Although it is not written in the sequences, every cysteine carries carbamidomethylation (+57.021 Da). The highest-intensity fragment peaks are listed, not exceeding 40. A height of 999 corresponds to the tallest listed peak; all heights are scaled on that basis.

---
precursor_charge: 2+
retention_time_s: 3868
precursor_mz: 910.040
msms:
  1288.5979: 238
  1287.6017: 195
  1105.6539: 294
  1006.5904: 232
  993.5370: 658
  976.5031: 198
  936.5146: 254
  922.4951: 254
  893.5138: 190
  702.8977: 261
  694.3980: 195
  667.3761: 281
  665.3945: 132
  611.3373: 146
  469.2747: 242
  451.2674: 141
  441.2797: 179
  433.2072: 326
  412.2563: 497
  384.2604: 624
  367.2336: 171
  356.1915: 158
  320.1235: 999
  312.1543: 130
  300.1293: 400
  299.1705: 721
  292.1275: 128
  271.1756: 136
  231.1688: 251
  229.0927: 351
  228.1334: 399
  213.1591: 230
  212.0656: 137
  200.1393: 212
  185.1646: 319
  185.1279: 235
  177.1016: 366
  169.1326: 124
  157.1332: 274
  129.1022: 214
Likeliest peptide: ALGGIGPVDLLVNNAALVI (prob. 0.99)
Mods: none | Matched intensity: 48% | Bonds covered: 9 of 18 | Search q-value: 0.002 | Specificity: one end was not made by the enzyme | Order taken from the database: A1-L2, P7-V8, D9-L10, N13-L17, V18-I19
Explained peaks: 157.13 a(2), 185.13 b(2), 213.16 y(2)-H2O, 228.13 LGG internal, 231.17 y(2), 271.18 a(4), 299.17 b(4), 300.13 NNA internal, 312.15 PVD internal, 367.23 IGPV internal, 384.26 a(5), 412.26 b(5), 441.28 a(6), 451.27 b(6)-H2O, 469.27 b(6), 665.39 b(8), 893.51 b(10), 1006.59 b(11), 1105.65 b(12)

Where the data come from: Cleavage enzyme: trypsin. Fragmentation type: HCD.